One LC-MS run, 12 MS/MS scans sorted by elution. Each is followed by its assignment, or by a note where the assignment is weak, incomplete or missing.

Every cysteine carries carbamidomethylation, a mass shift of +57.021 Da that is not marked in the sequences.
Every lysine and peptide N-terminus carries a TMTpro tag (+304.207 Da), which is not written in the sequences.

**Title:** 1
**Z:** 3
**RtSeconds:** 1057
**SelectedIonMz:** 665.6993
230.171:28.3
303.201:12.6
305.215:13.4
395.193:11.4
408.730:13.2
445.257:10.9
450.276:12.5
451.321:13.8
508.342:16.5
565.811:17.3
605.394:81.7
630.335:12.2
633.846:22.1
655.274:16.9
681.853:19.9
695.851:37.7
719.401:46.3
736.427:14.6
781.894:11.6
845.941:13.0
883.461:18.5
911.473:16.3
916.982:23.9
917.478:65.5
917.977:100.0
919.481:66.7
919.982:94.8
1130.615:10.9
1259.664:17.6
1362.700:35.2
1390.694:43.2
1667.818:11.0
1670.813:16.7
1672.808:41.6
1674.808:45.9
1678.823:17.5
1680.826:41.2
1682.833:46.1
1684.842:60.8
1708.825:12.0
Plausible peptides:
  SSTRPPAEMEPGK [90%]
Calculated monoisotopic mass: 1994.0752 Da; Bond coverage: 5 of 12; Protein: Rab-like protein 6 (RABL6, Q3YEC7); Taxon: Homo sapiens; Neutral mass: 1994.076 Da
Matched peaks: {"y3(2+)": 303.201, "cleaved tag": 305.215, "PPAE internal": 395.193, "b5-NH3(2+)": 408.730, "y1": 451.321, "y2": 508.342, "b8(2+)": 565.811, "y3": 605.394, "y9(2+)": 630.335, "PPAEME internal": 655.274, "b10(2+)": 695.851, "b4-NH3": 719.401, "b4": 736.427, "b8": 1130.615, "y9": 1259.664, "a10": 1362.700, "b10": 1390.694}

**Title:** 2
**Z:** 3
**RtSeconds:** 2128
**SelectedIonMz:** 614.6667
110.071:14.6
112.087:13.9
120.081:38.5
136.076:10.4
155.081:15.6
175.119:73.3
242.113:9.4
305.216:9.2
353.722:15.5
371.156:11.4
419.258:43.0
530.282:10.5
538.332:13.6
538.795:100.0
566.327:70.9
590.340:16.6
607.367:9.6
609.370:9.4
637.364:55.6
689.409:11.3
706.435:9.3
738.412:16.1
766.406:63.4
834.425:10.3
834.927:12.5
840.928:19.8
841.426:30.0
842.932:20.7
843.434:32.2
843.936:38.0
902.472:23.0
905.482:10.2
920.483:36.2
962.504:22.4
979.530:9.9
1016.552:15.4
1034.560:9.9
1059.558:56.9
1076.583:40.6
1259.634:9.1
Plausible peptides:
  NFAEPGSEVYLRR [99%]
Calculated monoisotopic mass: 1840.9756 Da; Bond coverage: 9 of 12; Protein: Glycogen debranching enzyme (AGL, P35573); Taxon: Homo sapiens; Neutral mass: 1840.978 Da
Matched peaks: {"immonium R-NH3": 112.087, "immonium F": 120.081, "immonium Y": 136.076, "PG internal": 155.081, "y1": 175.119, "PGS internal": 242.113, "cleaved tag": 305.216, "y5(2+)": 353.722, "EPGS internal": 371.156, "b1": 419.258, "y9-NH3(2+)": 530.282, "a2": 538.332, "y9(2+)": 538.795, "b2": 566.327, "y4-NH3": 590.340, "y4": 607.367, "a3": 609.370, "b3": 637.364, "y5-NH3": 689.409, "y5": 706.435, "a4": 738.412, "b4": 766.406, "b6-H2O": 902.472, "y7-NH3": 905.482, "b6": 920.483, "y8-NH3": 962.504, "y8": 979.530, "y9-NH3": 1059.558, "y9": 1076.583, "y11-NH3": 1259.634}

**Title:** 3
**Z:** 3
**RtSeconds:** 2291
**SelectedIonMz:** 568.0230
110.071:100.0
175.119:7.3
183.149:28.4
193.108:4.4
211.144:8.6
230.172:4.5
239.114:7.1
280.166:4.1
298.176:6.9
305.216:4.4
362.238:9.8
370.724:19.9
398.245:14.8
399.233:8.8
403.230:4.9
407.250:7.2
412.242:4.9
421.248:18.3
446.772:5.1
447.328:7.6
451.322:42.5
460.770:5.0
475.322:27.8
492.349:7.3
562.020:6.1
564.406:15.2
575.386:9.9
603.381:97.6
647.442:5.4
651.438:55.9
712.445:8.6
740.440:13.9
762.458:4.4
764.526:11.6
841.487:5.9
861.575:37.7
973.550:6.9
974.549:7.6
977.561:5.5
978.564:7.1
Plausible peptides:
  GIQHTPISIK [99%]
Calculated monoisotopic mass: 1701.0434 Da; Bond coverage: 9 of 9; Protein: Protein O-linked-mannose beta-1,2-N-acetylglucosaminyltransferase 1 (POMGNT1, Q8WZA1); Taxon: Homo sapiens; Neutral mass: 1701.047 Da
Matched peaks: {"immonium H": 110.071, "PI-CO internal": 183.149, "PI internal": 211.144, "HT internal": 239.114, "PIS-H2O internal": 280.166, "PIS internal": 298.176, "cleaved tag": 305.216, "b1": 362.238, "b4(2+)": 370.724, "b5-H2O(2+)": 412.242, "b5(2+)": 421.248, "a2": 447.328, "y1": 451.322, "b6-H2O(2+)": 460.770, "b2": 475.322, "precursor-H2O(3+)": 562.020, "y2": 564.406, "a3": 575.386, "b3": 603.381, "y3": 651.438, "a4": 712.445, "b4": 740.440, "y4": 764.526, "b5": 841.487, "y5": 861.575}

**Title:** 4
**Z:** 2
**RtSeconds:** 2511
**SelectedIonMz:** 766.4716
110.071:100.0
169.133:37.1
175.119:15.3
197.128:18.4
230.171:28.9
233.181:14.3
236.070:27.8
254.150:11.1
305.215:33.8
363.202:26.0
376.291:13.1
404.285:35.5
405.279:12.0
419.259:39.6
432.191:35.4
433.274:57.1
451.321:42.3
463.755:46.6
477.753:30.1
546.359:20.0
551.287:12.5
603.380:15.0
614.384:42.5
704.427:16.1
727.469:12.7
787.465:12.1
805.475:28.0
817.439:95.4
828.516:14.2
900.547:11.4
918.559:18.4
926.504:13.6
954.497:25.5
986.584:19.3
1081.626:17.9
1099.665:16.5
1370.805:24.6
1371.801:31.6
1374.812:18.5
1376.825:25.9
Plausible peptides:
  QVATTIYK [70%]
Neutral mass: 1530.929 Da
Matched peaks: {"cleaved tag": 305.215, "a1": 405.279, "b1": 433.274, "y1": 451.321, "b3": 603.380, "y2": 614.384, "b4": 704.427, "y3": 727.469, "b5-H2O": 787.465, "b5": 805.475, "y4": 828.516, "b6-H2O": 900.547, "b6": 918.559, "b7": 1081.626, "y7": 1099.665}

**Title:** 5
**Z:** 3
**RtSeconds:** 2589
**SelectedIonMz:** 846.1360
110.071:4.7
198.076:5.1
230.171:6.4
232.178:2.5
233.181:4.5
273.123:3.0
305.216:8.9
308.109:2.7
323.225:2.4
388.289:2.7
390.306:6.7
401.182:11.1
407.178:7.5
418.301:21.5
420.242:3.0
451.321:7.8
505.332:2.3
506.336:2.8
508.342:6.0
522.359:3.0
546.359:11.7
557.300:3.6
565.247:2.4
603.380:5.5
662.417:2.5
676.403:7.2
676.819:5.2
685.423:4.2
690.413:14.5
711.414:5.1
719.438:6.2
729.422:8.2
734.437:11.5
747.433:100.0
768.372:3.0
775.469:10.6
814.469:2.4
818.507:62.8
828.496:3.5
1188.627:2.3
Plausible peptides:
  DKPGSSLQSFM[+15.9949]PEGK [90%]
Calculated monoisotopic mass: 2535.3825 Da; Bond coverage: 5 of 14; Protein: SHC SH2 domain-binding protein 1 (SHCBP1, Q8NEM2); Taxon: Homo sapiens; Neutral mass: 2535.386 Da
Matched peaks: {"cleaved tag": 305.216, "b1": 420.242, "y1": 451.321, "y2": 508.342, "b8(2+)": 711.414, "y4": 734.437}

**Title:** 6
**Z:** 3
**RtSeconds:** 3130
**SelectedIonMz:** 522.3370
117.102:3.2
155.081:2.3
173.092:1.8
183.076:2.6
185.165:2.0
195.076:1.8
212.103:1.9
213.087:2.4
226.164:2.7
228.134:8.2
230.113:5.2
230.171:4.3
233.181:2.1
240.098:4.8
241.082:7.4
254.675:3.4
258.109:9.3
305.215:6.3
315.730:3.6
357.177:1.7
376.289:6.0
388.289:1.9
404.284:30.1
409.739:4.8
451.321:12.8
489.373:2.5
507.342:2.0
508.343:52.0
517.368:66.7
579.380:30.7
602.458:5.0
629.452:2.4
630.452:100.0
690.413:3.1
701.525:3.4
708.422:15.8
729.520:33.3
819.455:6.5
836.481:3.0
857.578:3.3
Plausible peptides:
  VILVQEAGK [99%]
Calculated monoisotopic mass: 1563.9845 Da; Bond coverage: 8 of 8; Protein: Protein ECT2 (ECT2, Q9H8V3); Taxon: Homo sapiens; Neutral mass: 1563.989 Da
Matched peaks: {"y1(2+)": 226.164, "VQ internal": 228.134, "QE-CO internal": 230.113, "QE-H2O internal": 240.098, "y2(2+)": 254.675, "QE internal": 258.109, "cleaved tag": 305.215, "VQE internal": 357.177, "a1": 376.289, "b1": 404.284, "y5-H2O(2+)": 409.739, "y1": 451.321, "a2": 489.373, "y2": 508.343, "b2": 517.368, "y3": 579.380, "a3": 602.458, "b3": 630.452, "y4-H2O": 690.413, "a4": 701.525, "y4": 708.422, "b4": 729.520, "y5-NH3": 819.455, "y5": 836.481, "b5": 857.578}

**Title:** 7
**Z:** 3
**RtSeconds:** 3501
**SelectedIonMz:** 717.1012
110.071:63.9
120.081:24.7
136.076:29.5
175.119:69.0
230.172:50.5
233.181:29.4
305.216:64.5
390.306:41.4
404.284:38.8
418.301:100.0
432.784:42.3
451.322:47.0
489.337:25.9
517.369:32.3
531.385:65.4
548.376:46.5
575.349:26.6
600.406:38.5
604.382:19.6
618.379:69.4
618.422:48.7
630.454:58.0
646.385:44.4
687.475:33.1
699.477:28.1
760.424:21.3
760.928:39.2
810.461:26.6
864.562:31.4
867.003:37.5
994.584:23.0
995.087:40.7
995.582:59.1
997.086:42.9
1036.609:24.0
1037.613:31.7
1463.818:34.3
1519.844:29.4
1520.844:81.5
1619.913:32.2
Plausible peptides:
  ILVGPSEIGDASKVR [99%]
Calculated monoisotopic mass: 2148.2763 Da; Bond coverage: 8 of 14; Protein: Filamin-C (FLNC, Q14315); Taxon: Homo sapiens; Neutral mass: 2148.282 Da
Matched peaks: {"y1": 175.119, "cleaved tag": 305.216, "a1": 390.306, "b1": 418.301, "y5(2+)": 432.784, "b2": 531.385, "y8(2+)": 575.349, "b3": 630.454, "b4": 687.475, "y12(2+)": 760.424, "y5": 864.562, "y7": 1036.609, "y12": 1519.844}

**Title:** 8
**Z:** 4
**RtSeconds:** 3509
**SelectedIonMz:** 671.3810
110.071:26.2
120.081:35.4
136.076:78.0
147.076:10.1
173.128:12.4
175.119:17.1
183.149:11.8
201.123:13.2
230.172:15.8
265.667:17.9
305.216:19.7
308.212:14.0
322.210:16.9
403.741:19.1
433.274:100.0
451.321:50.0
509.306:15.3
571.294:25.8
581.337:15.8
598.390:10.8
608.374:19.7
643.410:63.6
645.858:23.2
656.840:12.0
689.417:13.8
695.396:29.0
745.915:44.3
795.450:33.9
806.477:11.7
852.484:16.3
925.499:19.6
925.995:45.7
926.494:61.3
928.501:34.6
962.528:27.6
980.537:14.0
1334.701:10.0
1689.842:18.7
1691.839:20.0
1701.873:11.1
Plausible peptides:
  QPLYSSIVTVEASKPNGQR [99%]
Calculated monoisotopic mass: 2681.4998 Da; Bond coverage: 11 of 18; Protein: Protocadherin-7 (PCDH7, O60245); Taxon: Homo sapiens; Neutral mass: 2681.495 Da
Matched peaks: {"immonium Y": 136.076, "SI-CO internal": 173.128, "y1": 175.119, "SI internal": 201.123, "cleaved tag": 305.216, "b1": 433.274, "y5": 571.294, "y8(2+)": 581.337, "b3": 643.410, "y9(2+)": 645.858, "y10(2+)": 695.396, "y11(2+)": 745.915, "y12(2+)": 795.450, "b4": 806.477, "b6-H2O": 962.528, "b6": 980.537}

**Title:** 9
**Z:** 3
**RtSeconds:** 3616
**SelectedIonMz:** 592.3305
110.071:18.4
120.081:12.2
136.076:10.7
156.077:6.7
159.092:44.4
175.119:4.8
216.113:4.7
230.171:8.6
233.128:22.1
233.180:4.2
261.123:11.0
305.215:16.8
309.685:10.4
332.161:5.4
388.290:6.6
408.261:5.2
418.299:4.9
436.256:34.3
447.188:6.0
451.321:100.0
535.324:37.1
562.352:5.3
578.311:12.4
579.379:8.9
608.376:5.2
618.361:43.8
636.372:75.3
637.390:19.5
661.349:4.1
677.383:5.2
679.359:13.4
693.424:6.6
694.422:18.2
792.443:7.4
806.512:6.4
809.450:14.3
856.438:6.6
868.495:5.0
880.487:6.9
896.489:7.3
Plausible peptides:
  MVTPYANGWK [99%]
Calculated monoisotopic mass: 1773.9733 Da; Bond coverage: 6 of 9; Protein: RNA binding protein fox-1 homolog 2 (RBFOX2, O43251); Taxon: Homo sapiens; Neutral mass: 1773.970 Da
Matched peaks: {"immonium Y": 136.076, "immonium W": 159.092, "PY-CO internal": 233.128, "PY internal": 261.123, "cleaved tag": 305.215, "PYA internal": 332.161, "a1": 408.261, "b1": 436.256, "y1": 451.321, "b2": 535.324, "a3": 608.376, "b3-H2O": 618.361, "b3": 636.372, "y3": 694.422, "a5": 868.495, "b5": 896.489}

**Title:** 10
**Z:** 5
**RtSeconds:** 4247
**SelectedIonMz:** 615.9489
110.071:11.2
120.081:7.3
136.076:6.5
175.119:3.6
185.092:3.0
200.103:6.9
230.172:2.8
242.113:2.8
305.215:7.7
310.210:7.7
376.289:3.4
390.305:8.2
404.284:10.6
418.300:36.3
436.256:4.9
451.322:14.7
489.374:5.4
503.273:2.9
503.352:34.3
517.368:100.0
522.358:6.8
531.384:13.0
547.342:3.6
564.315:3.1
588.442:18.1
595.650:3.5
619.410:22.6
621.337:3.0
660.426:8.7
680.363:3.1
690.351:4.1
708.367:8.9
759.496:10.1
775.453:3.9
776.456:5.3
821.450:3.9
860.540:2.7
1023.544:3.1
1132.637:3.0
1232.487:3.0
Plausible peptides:
  MQGSITTPGSIALAQAQAQAQVPAK [90%]
Calculated monoisotopic mass: 3074.7043 Da; Bond coverage: 9 of 24; Protein: CCR4-NOT transcription complex subunit 1 (CNOT1, A5YKK6); Taxon: Homo sapiens; Neutral mass: 3074.708 Da
Matched peaks: {"PGS internal": 242.113, "cleaved tag": 305.215, "y3(2+)": 310.210, "b1": 436.256, "y1": 451.322, "y2": 522.358, "b2": 564.315, "y3": 619.410, "b3": 621.337, "b4-H2O": 690.351, "b4": 708.367, "b5": 821.450, "b7": 1023.544}

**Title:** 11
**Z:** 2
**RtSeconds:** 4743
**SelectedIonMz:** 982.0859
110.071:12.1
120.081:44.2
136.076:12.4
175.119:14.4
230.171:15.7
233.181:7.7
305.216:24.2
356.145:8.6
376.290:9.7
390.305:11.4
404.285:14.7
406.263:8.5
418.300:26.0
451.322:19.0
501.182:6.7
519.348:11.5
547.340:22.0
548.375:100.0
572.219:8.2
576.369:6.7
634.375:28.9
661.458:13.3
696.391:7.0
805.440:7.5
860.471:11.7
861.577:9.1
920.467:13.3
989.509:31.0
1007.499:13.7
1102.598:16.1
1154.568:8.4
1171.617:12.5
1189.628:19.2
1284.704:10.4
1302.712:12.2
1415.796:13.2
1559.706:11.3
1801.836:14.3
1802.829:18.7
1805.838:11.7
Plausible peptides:
  IESPEEISLLPK [99%]
Calculated monoisotopic mass: 1962.1534 Da; Bond coverage: 10 of 11; Protein: 5-formyltetrahydrofolate cyclo-ligase (MTHFS, P49914); Taxon: Homo sapiens; Neutral mass: 1962.157 Da
Matched peaks: {"cleaved tag": 305.216, "PEE internal": 356.145, "a1": 390.305, "b1": 418.300, "y1": 451.322, "a2": 519.348, "b2": 547.340, "y2": 548.375, "b3": 634.375, "y3": 661.458, "b5": 860.471, "y5": 861.577, "b6": 989.509, "b7": 1102.598, "b8-H2O": 1171.617, "b8": 1189.628, "b9-H2O": 1284.704, "b9": 1302.712, "b10": 1415.796}

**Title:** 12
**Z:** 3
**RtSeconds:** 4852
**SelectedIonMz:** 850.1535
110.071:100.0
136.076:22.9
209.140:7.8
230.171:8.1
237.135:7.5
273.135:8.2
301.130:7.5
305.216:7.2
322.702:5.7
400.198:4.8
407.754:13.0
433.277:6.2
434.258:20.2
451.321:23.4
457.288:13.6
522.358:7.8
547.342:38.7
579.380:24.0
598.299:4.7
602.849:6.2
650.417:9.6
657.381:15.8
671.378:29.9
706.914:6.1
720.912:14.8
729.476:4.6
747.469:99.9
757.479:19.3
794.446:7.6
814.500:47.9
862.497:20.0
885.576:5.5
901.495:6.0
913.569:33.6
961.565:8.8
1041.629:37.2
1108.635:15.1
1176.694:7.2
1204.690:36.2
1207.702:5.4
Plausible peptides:
  ELPLGVQYHVFVDPAGAK [99%]
Calculated monoisotopic mass: 2547.4346 Da; Bond coverage: 16 of 17; Neutral mass: 2547.439 Da
Matched peaks: {"immonium H": 110.071, "immonium Y": 136.076, "HV-CO internal": 209.140, "HV internal": 237.135, "YH-CO internal": 273.135, "YH internal": 301.130, "cleaved tag": 305.216, "YHV internal": 400.198, "b1": 434.258, "y1": 451.321, "y2": 522.358, "b2": 547.342, "y3": 579.380, "y4": 650.417, "b9(2+)": 671.378, "b10(2+)": 720.912, "y5": 747.469, "b4": 757.479, "b11(2+)": 794.446, "b5": 814.500, "y6": 862.497, "a6": 885.576, "b13(2+)": 901.495, "b6": 913.569, "y7": 961.565, "b7": 1041.629, "y8": 1108.635, "a8": 1176.694, "b8": 1204.690, "y9": 1207.702}

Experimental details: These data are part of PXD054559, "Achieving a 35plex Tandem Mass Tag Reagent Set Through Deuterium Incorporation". The sample was taken from Homo sapiens. The study extends TMTpro isobaric tagging to a 35-plex set by adding deuterium-containing reporter variants, normalising non-deuterated and deuterated channels as separate sub-plexes joined by a bridge channel. The approach was applied to compare protein expression between human cell lines and to a cysteine chemoproteomics experiment for compounds binding Pin1 cysteine-113. Conditions of this sample: material: cells. The peptides result from digestion with trypsin. Precursor fragmentation: HCD.